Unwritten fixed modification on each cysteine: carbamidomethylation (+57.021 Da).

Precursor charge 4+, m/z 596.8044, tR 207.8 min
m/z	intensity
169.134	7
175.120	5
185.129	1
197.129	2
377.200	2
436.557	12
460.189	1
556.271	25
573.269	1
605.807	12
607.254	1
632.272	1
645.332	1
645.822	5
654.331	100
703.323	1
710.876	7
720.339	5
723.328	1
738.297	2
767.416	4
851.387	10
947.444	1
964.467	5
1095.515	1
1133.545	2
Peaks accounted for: y1 at 175.120 | y3 at 377.200 | y10^2+ at 556.271 | y11^2+ at 605.807 | y12^2+ at 654.331 | y12^3+ at 436.557 | y13^2+ at 710.876 | y14^2+ at 767.416 | b2 at 185.129 | b5 at 573.269 | b6 at 720.339 | b7 at 851.387 | b8 at 964.467 | y12-H2O^2+ at 645.332 | y12-NH3^2+ at 645.822 | b8-NH3 at 947.444 | PV-CO internal at 169.134 | PV internal at 197.129 | AMQE internal at 460.189
Plausible peptides:
* LAMQEFMILPVGASSFREAMR 0.99
Modifications: none
Chemical formula: C105H170N28O29S3
Precursor mass error: +1.4 ppm
Intensity explained: 96%
Observed mass: 2383.188 Da
Residues the ladder does not order: L1-A2, M3-E5, G12-E18, A19-M20

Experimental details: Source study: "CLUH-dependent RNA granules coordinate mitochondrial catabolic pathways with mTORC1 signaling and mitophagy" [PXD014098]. Organism of origin: Mus musculus. The sample: material: primary hepatocytes; genotype: liver-specific Cluh knockout. Digestion protease: trypsin. MS2 spectra: HCD, acquired on Q Exactive.